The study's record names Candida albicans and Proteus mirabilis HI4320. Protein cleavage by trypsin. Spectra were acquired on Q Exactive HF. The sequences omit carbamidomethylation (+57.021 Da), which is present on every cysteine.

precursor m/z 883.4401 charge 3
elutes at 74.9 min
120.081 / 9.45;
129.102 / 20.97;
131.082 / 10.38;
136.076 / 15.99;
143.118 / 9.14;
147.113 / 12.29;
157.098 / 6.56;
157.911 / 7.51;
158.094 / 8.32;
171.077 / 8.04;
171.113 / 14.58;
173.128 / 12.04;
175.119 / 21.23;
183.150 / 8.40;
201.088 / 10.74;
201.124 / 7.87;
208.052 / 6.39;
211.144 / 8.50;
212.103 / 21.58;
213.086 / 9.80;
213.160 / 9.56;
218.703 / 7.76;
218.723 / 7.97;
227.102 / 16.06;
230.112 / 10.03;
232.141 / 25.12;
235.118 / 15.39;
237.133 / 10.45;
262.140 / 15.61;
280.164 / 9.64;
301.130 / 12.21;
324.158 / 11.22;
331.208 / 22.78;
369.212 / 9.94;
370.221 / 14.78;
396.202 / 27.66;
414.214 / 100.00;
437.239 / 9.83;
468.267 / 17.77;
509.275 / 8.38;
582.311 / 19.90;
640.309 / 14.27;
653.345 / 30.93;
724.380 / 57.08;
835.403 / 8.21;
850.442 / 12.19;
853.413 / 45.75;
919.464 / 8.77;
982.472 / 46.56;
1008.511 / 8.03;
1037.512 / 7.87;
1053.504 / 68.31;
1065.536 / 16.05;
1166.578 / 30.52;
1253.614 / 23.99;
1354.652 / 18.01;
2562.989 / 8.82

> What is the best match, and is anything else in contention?
IYHPEPLSAGTQTSLAEEAANHVGR
Chance of being right: 0.99
Runners-up: none found

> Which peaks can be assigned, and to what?
175.119 y1, 232.141 y2, 331.208 y3, 468.267 y4, 582.311 y5, 653.345 y6, 724.380 y7, 853.413 y8, 982.472 y9, 1053.504 y10, 1253.614 y12, 1354.652 y13, 414.214 b3, 640.309 b5, 850.442 b7, 1008.511 b9, 1065.536 b10, 1166.578 b11, 158.094 y1-NH3, 835.403 y8-H2O, 396.202 b3-H2O, 919.464 b8-H2O, 129.102 internal VG-CO, 157.098 internal VG, 173.128 internal LS-CO, 183.150 internal PL-CO, 201.088 internal AE, 201.124 internal LS, 211.144 internal PL, 212.103 internal TQ-H2O, 227.102 internal PE, 230.112 internal TQ, 235.118 internal HP, 237.133 internal HV, 301.130 internal YH, 369.212 internal PLSA, 437.239 internal PEPL, 136.076 immonium Y